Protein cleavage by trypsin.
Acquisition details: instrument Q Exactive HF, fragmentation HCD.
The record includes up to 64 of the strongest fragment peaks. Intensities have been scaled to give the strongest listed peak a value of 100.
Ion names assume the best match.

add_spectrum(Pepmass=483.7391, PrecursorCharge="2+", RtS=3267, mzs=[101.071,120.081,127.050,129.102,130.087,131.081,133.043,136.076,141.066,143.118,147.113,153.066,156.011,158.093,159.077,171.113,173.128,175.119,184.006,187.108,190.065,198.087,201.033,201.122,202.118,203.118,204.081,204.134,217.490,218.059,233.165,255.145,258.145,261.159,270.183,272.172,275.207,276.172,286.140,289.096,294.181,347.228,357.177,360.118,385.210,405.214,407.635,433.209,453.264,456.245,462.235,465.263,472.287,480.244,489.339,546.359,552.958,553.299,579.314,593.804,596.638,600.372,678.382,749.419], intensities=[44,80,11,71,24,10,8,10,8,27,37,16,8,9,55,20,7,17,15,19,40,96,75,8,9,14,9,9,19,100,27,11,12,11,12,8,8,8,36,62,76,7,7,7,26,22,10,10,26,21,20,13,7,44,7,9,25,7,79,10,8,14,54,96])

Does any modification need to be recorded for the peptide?
Yes. To be listed: carbamidomethylation on C2 and carbamidomethylation on E6.

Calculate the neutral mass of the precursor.
Subtract 1.00728 from the m/z and multiply the result by 2: 965.464 Da.

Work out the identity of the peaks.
{"y1 +K": 147.113, "y2 +F": 294.181, "y3 +E[+57.0215]": 480.244, "y4 +V": 579.314, "y5 +V": 678.382, "y6 +A": 749.419, "b2 +GC[+57.0215]": 218.059, "b3 +A": 289.096, "y1-H2O": 129.102, "y1-NH3": 130.087, "y2-H2O": 276.172, "y3-H2O": 462.235, "a2": 190.065, "internal AV-CO": 143.118, "internal AV": 171.113, "internal VE[+57.0215]-CO": 258.145, "internal AVV": 270.183, "internal VE[+57.0215]": 286.140, "internal VVE[+57.0215]": 385.210, "internal VE[+57.0215]F": 433.209, "internal AVVE[+57.0215]": 456.245, "Imm-F": 120.081, "Imm-C(cam)": 133.043}

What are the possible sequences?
{"GC[+57.0215]AVVE[+57.0215]FK": "90%"}